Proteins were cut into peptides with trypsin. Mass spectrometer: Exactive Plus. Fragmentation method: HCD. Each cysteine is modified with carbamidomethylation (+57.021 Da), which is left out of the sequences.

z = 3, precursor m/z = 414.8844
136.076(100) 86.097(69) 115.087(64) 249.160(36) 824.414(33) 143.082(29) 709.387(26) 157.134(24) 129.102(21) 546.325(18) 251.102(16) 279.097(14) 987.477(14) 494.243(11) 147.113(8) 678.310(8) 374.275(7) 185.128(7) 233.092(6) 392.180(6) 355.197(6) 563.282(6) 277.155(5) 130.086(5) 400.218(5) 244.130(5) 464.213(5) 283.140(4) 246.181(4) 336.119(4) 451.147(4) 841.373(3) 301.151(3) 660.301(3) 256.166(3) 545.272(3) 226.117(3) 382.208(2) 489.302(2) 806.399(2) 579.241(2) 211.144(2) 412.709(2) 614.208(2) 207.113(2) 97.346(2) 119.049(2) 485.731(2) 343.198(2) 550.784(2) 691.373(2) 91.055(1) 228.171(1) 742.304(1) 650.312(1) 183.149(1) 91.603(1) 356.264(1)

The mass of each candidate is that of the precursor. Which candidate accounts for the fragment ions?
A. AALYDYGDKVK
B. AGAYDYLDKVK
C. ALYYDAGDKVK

Option A. Ion types: b and y; matched: 14 for A, 4 for B and 6 for C.

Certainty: 99%
Peaks accounted for: 86.097 (Imm-L/I); 115.087 (a2); 129.102 (y1-H2O); 130.086 (y1-NH3); 136.076 (Imm-Y); 143.082 (b2); 147.113 (y1); 157.134 (internal AL-CO); 185.128 (internal AL); 228.171 (a3); 244.130 (internal DK); 246.181 (y2); 249.160 (internal LY-CO); 251.102 (internal YD-CO); 256.166 (b3); 277.155 (internal LY); 279.097 (internal YD); 301.151 (internal GDK); 336.119 (internal DYG); 343.198 (internal DKV); 355.197 (y6++); 356.264 (y3-H2O); 374.275 (y3); 392.180 (internal LYD); 400.218 (internal GDKV); 412.709 (y7++); 451.147 (internal DYGD); 464.213 (internal YGDK); 485.731 (y8-NH3++); 489.302 (y4); 494.243 (y8++); 546.325 (y5); 550.784 (y9++); 691.373 (y6-H2O); 709.387 (y6); 806.399 (y7-H2O); 824.414 (y7); 987.477 (y8)